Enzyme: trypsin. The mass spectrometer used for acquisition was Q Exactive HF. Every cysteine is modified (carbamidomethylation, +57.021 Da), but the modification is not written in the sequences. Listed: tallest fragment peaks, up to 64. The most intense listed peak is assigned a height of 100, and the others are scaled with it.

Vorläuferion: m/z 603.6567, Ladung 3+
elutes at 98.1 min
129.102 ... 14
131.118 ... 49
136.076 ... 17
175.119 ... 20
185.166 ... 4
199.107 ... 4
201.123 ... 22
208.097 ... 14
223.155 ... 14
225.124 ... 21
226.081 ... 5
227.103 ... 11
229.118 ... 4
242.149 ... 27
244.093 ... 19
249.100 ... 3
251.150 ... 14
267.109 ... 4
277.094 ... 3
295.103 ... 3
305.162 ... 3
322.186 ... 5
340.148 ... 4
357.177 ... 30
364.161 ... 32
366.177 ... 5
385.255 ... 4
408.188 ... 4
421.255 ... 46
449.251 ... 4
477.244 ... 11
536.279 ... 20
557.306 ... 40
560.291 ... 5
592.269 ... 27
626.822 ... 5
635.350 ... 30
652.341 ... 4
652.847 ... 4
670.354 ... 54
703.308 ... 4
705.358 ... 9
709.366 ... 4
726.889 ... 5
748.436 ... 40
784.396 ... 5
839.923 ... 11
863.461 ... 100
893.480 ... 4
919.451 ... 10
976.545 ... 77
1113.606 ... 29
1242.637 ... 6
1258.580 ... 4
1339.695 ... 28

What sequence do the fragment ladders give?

The precursor ion (m/z 603.6567, charge 3+) has a neutral mass of 1807.948 Da.

y series (read from the C-terminus; start 19.018, water plus a proton):
y1 175.119: +156.101 = R
y2 322.186: +147.067 = F
y3 421.255: +99.069 = V
y4 536.279: +115.024 = D
y5 635.350: +99.071 = V
y6 748.436: +113.086 = L/I
y7 863.461: +115.025 = D
y8 976.545: +113.084 = L/I
y9 1113.606: +137.061 = H
y10 1242.637: +129.031 = E
y11 1339.695: +97.058 = P
From the last y ion to the whole peptide (MH+): 469.26 = a gap (residues unknown)

b ladder (N-terminus first), start = proton (1.007):
b2 242.149: +241.142 = a gap (could be L/I + Q, in either order)
b3 357.177: +115.028 = D

Given the precursor mass, the b ion at 357.177 and the y ion at 1339.695 break bonds that are 113.09 apart: L/I

Reading, N- to C-terminus: [gap 241.142]DLPEHLDLVDVFR (unresolved stretches are given as masses). I and L are not distinguished.

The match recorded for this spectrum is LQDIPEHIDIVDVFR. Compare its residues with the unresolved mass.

241.142 Da is LQ, whose residues add up to 241.143.
Peptide mass: 1807.947 Da (calculated).

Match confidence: high
Peak assignments:
mz,ion
175.119,y(1)
322.186,y(2)
421.255,y(3)
536.279,y(4)
635.350,y(5)
748.436,y(6)
863.461,y(7)
976.545,y(8)
1113.606,y(9)
557.306,y(9)(2+)
1242.637,y(10)
1339.695,y(11)
670.354,y(11)(2+)
726.889,y(12)(2+)
242.149,b(2)
357.177,b(3)
305.162,y(2)-NH3
839.923,y(14)-NH3(2+)
225.124,b(2)-NH3
340.148,b(3)-NH3
199.107,int. PE-CO
201.123,int. DI-CO
223.155,int. HI-CO
227.103,int. PE
229.118,int. DI
244.093,int. QD
249.100,int. EH-H2O
251.150,int. HI
267.109,int. EH
364.161,int. PEH
366.177,int. HID
477.244,int. IPEH
592.269,int. PEHID
705.358,int. PEHIDI